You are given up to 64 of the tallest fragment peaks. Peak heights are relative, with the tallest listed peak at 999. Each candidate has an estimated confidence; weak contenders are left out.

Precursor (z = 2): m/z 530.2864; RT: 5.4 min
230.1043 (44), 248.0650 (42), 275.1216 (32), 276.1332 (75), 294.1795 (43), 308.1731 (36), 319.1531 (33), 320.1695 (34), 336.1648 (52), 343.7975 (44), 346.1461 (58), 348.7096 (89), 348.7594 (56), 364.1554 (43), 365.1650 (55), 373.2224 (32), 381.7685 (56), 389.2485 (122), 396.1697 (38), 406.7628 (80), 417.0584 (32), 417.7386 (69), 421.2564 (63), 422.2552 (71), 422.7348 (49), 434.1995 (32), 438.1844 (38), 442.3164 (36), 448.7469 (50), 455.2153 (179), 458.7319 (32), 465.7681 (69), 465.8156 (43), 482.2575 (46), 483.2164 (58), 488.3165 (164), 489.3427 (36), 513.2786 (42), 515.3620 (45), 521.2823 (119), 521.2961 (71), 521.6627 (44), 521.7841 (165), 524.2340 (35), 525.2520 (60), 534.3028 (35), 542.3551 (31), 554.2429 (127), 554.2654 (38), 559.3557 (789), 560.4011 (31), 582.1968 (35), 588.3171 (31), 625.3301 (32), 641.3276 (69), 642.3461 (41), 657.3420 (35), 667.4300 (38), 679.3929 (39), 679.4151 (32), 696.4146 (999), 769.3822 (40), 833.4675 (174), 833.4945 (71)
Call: EPHHAVITR
Match probability: 0.99
Modified residues: none
Formula: C46H74N16O13
Calculated mass: 1058.5621 Da
Intensity explained: 54%
Bonds covered: 6 of 8
Residues whose order the peaks leave open: I7-R9
Peak annotations:
y6	696.4146
y5	559.3557
y7	833.4675
y4	488.3165
b5-18	554.2429
y3	389.2485
precursor-18^2	521.2823
y6^2	348.7096
y8^2	465.7681
int(HAVI)	421.2564
b3-18	346.1461
b6^2	336.1648
b3	364.1554
y6-17	679.3929
int(HH)	275.1216

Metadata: Digestion enzyme: trypsin. Acquired on timsTOF Pro.